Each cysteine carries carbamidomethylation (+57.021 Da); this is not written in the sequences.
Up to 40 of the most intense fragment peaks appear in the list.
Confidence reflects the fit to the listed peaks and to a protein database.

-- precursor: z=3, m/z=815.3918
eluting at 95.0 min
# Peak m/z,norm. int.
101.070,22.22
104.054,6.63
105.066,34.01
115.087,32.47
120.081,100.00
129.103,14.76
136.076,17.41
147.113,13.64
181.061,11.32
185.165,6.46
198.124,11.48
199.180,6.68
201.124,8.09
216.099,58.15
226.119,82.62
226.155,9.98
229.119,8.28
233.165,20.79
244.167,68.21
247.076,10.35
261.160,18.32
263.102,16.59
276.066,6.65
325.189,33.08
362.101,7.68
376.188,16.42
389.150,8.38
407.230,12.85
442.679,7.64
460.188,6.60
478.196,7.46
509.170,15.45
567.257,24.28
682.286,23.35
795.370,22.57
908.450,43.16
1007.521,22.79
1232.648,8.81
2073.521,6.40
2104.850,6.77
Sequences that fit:
#1 SQFDMDLFLDPQVIIDCYPK (confidence 99%)
Modified residues: only the fixed ones
Bond coverage: 11 of 19
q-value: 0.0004
From protein: Flavin reductase like domain-containing protein (HMPREF9195_00691, A0AA87TFD9)
Position in protein: 141-160
Neutral mass: 2443.154 Da
Order taken from the database: S1-Q2, F3-D4, M5-D10, P11-Q12
Matched peaks: 101.070 -> imm(Q); 104.054 -> imm(M); 120.081 -> imm(F); 129.103 -> y1-H2O; 136.076 -> imm(Y); 147.113 -> y1; 198.124 -> int. PQ-CO; 201.124 -> int. DL-CO; 216.099 -> b2; 226.119 -> int. PQ; 226.155 -> y2-H2O; 229.119 -> int. DL; 233.165 -> int. LF-CO; 244.167 -> y2; 247.076 -> int. DM; 261.160 -> int. LF; 263.102 -> int. FD; 276.066 -> int. DC; 325.189 -> int. PQV; 362.101 -> int. DMD; 376.188 -> int. DLF; 389.150 -> int. IDC; 407.230 -> y3; 460.188 -> b4-H2O; 478.196 -> b4; 509.170 -> int. FDMD; 567.257 -> y4; 682.286 -> y5; 795.370 -> y6; 908.450 -> y7; 1007.521 -> y8; 1232.648 -> y10

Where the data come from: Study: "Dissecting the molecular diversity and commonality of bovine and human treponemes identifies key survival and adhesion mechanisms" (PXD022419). Sample details: organism: Treponema sp. T19; material: cell pellet. For digestion, trypsin was used. Which instrument? Q Exactive.